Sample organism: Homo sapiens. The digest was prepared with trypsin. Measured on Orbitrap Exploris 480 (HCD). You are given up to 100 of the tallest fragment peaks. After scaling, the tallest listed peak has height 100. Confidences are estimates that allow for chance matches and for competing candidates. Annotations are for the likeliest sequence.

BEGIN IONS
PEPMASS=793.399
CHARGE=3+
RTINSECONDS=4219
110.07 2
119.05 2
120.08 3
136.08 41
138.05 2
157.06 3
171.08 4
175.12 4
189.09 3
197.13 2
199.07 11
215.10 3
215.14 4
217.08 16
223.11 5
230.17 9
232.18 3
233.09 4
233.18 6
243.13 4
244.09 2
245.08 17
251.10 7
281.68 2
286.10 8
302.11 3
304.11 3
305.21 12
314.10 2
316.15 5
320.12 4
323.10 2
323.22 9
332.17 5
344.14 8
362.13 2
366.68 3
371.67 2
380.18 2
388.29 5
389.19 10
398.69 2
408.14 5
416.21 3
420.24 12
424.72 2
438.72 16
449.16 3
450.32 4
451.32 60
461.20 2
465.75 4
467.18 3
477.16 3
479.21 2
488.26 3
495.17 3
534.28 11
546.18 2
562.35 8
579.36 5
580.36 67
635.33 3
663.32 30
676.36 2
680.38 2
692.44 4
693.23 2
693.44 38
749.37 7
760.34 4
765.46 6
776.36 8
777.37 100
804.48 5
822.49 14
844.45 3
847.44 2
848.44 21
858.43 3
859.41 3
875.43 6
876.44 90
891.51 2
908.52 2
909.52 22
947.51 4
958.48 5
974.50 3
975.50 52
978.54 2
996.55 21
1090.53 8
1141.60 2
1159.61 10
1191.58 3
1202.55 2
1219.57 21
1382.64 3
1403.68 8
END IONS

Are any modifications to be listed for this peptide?
Yes. Modification entry: a TMTpro tag on the N-terminus, deamidation on N7 and a TMTpro tag on K15.

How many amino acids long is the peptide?
The peptide is 15 residues long.

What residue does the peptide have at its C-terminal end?
K (lysine).

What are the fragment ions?
451.32 -> y1, 580.36 -> y2, 693.44 -> y3, 822.49 -> y4, 909.52 -> y5, 996.55 -> y6, 1159.61 -> y7, 1403.68 -> y9, 858.43 -> y12^2+, 420.24 -> b1, 534.28 -> b2, 663.32 -> b3, 777.37 -> b4, 876.44 -> b5, 975.50 -> b6, 1090.53 -> b7, 1219.57 -> b8, 1382.64 -> b9, 562.35 -> y2-18, 281.68 -> y2-18^2+, 804.48 -> y4-18, 891.51 -> y5-18, 978.54 -> y6-18, 1141.60 -> y7-18, 760.34 -> b4-17, 859.41 -> b5-17, 958.48 -> b6-17, 1202.55 -> b8-17, 635.33 -> a3, 749.37 -> a4, 848.44 -> a5, 947.51 -> a6, 1191.58 -> a8, 189.09 -> int SE-28, 199.07 -> int SE-18, 215.10 -> int VN(+0.98), 215.14 -> int EL-28, 217.08 -> int SE, 223.11 -> int YS-28, 233.09 -> int YS-18, 243.13 -> int EL, 244.09 -> int NE, 245.08 -> int N(+0.98)E, 251.10 -> int YS, 286.10 -> int SSE-18, 304.11 -> int SSE, 344.14 -> int VN(+0.98)E, 408.14 -> int N(+0.98)EY, 467.18 -> int EYSS, 495.17 -> int N(+0.98)EYS, 136.08 -> Y immonium, 305.21 -> cleaved tag

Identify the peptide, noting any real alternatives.
(+304.21)-DNENVVN(+0.98)EYSSELEK(+304.21)
Estimated confidence: near certain, 99%